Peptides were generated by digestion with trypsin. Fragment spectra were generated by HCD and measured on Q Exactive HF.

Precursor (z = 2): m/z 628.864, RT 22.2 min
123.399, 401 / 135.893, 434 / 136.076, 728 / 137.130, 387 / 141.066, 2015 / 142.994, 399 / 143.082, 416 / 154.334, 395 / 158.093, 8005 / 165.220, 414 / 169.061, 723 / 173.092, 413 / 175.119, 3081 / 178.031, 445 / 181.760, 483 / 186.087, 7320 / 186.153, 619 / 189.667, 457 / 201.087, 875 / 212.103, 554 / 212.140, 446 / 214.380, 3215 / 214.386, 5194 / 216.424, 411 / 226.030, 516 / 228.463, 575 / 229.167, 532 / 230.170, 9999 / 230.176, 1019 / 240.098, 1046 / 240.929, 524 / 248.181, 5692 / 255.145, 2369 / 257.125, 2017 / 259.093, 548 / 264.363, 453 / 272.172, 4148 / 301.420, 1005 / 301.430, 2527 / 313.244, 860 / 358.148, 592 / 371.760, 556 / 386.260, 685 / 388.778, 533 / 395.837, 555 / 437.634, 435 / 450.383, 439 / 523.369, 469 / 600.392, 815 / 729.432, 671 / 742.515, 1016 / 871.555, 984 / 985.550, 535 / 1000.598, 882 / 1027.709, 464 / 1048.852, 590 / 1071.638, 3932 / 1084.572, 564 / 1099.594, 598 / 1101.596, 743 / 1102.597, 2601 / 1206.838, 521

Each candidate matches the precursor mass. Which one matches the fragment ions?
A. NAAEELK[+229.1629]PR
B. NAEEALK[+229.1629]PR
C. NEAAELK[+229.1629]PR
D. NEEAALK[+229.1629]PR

Answer A: NAAEELK[+229.1629]PR. The matched b and y ions number 10 for A, 7 for B, 6 for C and 5 for D.

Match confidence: very high
Peak assignments: internal AA 143.082, a2 158.093, b2-NH3 169.061, internal AE-CO 173.092, y1 175.119, b2 186.087, internal AE 201.087, whole tag 230.170, b3-NH3 240.098, y2-NH3 255.145, b3 257.125, internal EE 259.093, y2 272.172, y4²⁺ 371.760, internal ELK[+229.1629] 600.392, internal EELK[+229.1629] 729.432, y4 742.515, y5 871.555, b7 985.550, y6 1000.598, y7 1071.638